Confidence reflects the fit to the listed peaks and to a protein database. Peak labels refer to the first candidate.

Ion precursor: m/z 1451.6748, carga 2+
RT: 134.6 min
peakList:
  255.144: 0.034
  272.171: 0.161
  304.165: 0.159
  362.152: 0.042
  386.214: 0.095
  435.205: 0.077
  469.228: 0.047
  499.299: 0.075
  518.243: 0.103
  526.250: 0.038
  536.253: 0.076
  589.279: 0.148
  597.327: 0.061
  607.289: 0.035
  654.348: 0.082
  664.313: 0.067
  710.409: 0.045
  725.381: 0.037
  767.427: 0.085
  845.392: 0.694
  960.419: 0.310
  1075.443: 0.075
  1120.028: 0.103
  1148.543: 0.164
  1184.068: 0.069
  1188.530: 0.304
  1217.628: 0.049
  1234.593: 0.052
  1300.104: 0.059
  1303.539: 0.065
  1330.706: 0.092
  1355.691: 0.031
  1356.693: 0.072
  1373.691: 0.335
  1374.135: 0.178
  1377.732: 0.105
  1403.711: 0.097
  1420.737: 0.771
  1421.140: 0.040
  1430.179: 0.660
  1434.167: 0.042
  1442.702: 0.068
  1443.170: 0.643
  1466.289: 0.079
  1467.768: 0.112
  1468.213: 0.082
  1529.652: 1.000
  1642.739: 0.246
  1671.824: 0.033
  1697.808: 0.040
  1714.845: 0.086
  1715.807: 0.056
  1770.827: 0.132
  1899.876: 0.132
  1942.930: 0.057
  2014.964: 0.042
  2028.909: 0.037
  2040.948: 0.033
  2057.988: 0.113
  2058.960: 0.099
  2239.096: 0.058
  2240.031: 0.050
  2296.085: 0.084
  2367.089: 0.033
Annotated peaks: y13 (1529.652), y7 (845.392), precursor-NH3^2+ (1443.170), y8 (960.419), y10 (1188.530), y14 (1642.739), y20^2+ (1148.543), y2 (272.171), b2 (304.165), b5-H2O (589.279), y16 (1899.876), y15 (1770.827), b18 (2057.988), y19^2+ (1120.028), b4-H2O (518.243), y3 (386.214), b15 (1714.845), y20 (2296.085), b3 (435.205), b4 (536.253), y4 (499.299), y9 (1075.443), b12-NH3 (1356.693), y21^2+ (1184.068), b6 (664.313), int(PLEEK) (597.327), y23^2+ (1300.104), b17 (1942.930), y22^2+ (1234.593), int(PLEE) (469.228), int(PLEEKL) (710.409), b15-NH3 (1697.808), y17 (2028.909), b5 (607.289), y2-NH3 (255.144), b18-NH3 (2040.948), y21 (2367.089), b12-H2O (1355.691)
Best hit: [+43.0058]-LFMTAGPLEEKLPEDIDDGC[+57.0215]EINPR - 55%
Measured neutral mass: 2901.335 Da

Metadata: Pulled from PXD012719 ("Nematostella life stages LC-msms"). organism=Nematostella vectensis. Enzymatic digestion was performed using trypsin. The peptide ions were fragmented by HCD; the mass spectrometer was Q Exactive.